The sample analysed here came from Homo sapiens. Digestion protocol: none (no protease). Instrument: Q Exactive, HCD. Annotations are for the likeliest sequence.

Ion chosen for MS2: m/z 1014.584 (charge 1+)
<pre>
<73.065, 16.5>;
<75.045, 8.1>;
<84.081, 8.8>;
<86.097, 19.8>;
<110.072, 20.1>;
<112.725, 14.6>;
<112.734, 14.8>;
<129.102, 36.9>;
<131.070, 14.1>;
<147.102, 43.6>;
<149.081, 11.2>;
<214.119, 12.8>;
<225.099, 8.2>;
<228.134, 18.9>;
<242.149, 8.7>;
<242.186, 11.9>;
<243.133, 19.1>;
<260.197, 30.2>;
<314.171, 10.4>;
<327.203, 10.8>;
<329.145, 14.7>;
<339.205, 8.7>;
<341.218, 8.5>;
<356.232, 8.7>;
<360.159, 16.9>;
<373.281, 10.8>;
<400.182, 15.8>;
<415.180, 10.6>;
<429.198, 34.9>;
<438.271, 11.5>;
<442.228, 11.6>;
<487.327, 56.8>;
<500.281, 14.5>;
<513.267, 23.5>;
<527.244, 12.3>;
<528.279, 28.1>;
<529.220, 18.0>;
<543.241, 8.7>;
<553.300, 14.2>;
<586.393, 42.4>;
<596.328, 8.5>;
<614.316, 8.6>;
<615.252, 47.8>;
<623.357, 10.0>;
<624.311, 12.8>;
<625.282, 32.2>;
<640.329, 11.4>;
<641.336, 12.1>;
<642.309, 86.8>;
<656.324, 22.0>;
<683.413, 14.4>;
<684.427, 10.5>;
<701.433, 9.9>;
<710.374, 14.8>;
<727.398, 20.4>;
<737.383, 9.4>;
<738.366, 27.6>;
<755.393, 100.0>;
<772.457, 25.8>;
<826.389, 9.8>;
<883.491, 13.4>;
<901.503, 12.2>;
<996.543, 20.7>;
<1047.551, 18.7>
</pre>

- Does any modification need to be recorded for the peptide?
  No, none.

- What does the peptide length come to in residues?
  Residue count: 9.

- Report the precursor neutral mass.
  By the relation M = (m/z − 1.00728) × 1, M is 1013.577 Da.

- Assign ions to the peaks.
  260.197 = y2 +KL | 373.281 = y3 +I | 487.327 = y4 +N | 586.393 = y5 +V | 772.457 = y7 +AD | 901.503 = y8 +E | 243.133 = b2 +LE | 314.171 = b3 +A | 429.198 = b4 +D | 642.309 = b6 +VN | 755.393 = b7 +I | 883.491 = b8 +K | 242.186 = y2-H2O | 683.413 = y6-H2O | 625.282 = b6-NH3 | 737.383 = b7-H2O | 738.366 = b7-NH3 | 614.316 = a6 | 727.398 = a7 | 214.119 = int(VN) | 228.134 = int(NI) | 327.203 = int(VNI) | 329.145 = int(DVN) | 356.232 = int(NIK) | 400.182 = int(ADVN) | 415.180 = int(EADV) | 442.228 = int(DVNI) | 84.081 = Imm-K-NH3 | 86.097 = Imm-L/I

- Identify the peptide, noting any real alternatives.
  LEADVNIKL
How sure: 0.99